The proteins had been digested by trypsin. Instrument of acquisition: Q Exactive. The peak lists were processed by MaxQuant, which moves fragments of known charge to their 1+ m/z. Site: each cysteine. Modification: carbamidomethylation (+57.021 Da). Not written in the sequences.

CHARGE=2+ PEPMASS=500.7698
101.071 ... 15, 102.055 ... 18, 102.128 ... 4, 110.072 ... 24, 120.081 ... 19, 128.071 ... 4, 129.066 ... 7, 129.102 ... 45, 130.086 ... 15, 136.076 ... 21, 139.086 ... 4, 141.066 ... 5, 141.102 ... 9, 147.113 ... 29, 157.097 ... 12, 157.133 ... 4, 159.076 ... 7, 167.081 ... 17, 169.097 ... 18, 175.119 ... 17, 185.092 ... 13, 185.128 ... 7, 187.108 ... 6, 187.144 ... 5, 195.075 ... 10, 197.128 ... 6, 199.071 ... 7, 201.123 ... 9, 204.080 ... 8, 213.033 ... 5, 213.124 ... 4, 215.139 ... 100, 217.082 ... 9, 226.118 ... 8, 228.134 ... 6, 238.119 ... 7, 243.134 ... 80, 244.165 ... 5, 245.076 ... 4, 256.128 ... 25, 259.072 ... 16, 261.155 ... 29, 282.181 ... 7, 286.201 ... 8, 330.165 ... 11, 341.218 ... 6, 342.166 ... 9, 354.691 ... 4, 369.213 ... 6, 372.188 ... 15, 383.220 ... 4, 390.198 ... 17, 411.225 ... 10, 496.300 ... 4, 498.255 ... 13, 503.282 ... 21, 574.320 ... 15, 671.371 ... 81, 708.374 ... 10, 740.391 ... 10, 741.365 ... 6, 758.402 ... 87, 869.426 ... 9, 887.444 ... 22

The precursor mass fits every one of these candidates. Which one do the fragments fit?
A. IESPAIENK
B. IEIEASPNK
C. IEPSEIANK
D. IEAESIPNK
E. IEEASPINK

Candidate A. Matched b and y ion counts: 11 for A, 6 for B, 7 for C, 6 for D and 6 for E.

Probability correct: 0.99
Ion assignments:
215.139,a2
758.402,y7
671.371,y6
243.134,b2
129.102,y1-H2O
261.155,y2
147.113,y1
256.128,SPA internal
887.444,y8
503.282,y4
102.055,E immonium
169.097,PA internal
167.081,SP-H2O internal
390.198,y3
574.320,y5
372.188,y3-H2O
130.086,y1-NH3
185.092,SP internal
498.255,b5
157.097,SP-CO internal
330.165,b3
411.225,PAIE internal
217.082,ES internal
141.102,PA-CO internal
238.119,SPA-H2O internal
199.071,ES-H2O internal
185.128,AI internal
282.181,PAI internal
369.213,SPAI internal
157.133,AI-CO internal